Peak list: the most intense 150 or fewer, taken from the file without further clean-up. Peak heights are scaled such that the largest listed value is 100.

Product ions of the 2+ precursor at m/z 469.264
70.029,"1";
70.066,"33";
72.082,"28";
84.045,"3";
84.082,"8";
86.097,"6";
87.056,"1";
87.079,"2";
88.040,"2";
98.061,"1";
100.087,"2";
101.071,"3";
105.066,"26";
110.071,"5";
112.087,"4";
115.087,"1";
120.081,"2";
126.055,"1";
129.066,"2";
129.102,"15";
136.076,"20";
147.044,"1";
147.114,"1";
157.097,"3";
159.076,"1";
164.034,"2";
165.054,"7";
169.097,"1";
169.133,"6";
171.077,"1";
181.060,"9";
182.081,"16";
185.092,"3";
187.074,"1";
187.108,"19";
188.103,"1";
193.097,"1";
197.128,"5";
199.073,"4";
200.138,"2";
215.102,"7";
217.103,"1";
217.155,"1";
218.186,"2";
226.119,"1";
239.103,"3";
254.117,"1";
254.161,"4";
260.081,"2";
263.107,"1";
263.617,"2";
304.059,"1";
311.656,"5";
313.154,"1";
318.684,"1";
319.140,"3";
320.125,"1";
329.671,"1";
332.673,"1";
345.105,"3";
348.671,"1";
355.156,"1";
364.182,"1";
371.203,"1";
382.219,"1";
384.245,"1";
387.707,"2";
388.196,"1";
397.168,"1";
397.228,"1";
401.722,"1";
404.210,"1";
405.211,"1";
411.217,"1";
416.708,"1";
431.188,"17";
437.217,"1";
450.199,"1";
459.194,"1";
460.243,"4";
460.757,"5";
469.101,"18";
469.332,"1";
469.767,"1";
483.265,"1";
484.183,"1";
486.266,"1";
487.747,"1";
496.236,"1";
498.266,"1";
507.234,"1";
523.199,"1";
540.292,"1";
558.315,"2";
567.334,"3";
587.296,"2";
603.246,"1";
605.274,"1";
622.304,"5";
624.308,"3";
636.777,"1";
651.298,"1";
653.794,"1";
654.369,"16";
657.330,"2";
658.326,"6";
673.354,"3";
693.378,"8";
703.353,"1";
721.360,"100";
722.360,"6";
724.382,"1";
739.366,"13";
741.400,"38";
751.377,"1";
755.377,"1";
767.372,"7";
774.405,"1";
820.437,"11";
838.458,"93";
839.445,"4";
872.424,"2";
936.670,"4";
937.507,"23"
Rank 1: VPSSGRHVV
Certainty: 99%
Competing matches: none found
PTMs: none
Monoisotopic mass: 936.5141 Da
Matched intensity: 53%
Bonds covered: 6 of 8
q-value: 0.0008
Protein: Tensin-1 (TNS1, Q9HBL0)
Protein positions: 598-606
Organism: Homo sapiens
Neutral mass: 936.513 Da
Stretches of unproven order: G5-H7
Peak assignments: 217.155 (y2), 567.334 (y5), 654.369 (y6), 741.400 (y7), 371.203 (y7^2+), 838.458 (y8), 197.128 (b2), 721.360 (b7), 820.437 (b8), 318.684 (y6-H2O^2+), 724.382 (y7-NH3), 411.217 (y8-NH3^2+), 703.353 (b7-H2O), 401.722 (b8-H2O^2+), 169.133 (a2), 693.378 (a7), 460.757 (precursor-NH3^2+), 157.097 (internal PS-CO), 185.092 (internal PS), 388.196 (internal SSGR), 622.304 (internal PSSGRH), 70.066 (imm. P), 72.082 (imm. V), 110.071 (imm. H), 112.087 (imm. R-NH3), 722.360 (b7 isotope)

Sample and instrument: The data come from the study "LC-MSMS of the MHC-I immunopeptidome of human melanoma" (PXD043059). Derived from Homo sapiens. The sample: extract: MHC class I immunoprecipitated peptides. Which protease was used? None; the peptides were measured undigested. Spectra were acquired on orbitrap.